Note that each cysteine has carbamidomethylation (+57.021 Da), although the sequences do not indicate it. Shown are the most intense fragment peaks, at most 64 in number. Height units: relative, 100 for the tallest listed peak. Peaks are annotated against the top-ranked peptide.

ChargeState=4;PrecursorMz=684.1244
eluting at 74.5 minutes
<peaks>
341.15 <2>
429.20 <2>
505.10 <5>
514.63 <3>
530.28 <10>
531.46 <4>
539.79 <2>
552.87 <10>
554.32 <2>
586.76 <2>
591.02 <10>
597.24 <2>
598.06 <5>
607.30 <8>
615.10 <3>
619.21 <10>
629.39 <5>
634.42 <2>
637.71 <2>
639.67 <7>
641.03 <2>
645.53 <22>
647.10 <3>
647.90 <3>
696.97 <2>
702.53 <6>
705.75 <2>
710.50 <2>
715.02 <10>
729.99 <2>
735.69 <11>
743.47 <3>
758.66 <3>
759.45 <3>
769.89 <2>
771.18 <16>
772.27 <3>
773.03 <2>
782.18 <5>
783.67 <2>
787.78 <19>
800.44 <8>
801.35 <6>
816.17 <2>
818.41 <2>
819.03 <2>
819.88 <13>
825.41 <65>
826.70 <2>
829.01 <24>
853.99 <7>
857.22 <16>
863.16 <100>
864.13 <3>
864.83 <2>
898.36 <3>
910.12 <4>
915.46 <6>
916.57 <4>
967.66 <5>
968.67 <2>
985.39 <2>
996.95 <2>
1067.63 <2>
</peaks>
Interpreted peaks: 530.28 y4 | 629.39 y5 | 743.47 y6 | 800.44 y7 | 915.46 y8 | 771.18 b15++ | 552.87 b16+++ | 910.12 b17++ | 967.66 b18++ | 645.53 b18+++ | 735.69 b21+++ | 787.78 b22+++ | 825.41 b23+++ | 863.16 b24+++ | 531.46 y4 13C | 916.57 y8 13C
Likeliest peptide: LTNKTKADVKGGTLIDYDGNVRLLE
Confidence: 0.99
Modified residues: none
Formula: C119H201N33O40
Calculated mass: 2732.4709 Da
Precursor mass error: -0.9 ppm
Intensity explained: 58%
Cleavages seen: 10 of 24
Organism: Schizosaccharomyces pombe
Precursor neutral mass: 2732.468 Da
Residues the ladder does not order: L1-I15

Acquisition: In terms of species, the sample is from Schizosaccharomyces pombe OY26. The protein sample was treated with Glu-C for digestion. Recorded with CID fragmentation (instrument: LTQ Orbitrap Elite). MS2 resolution: low (0.5 m/z tolerance).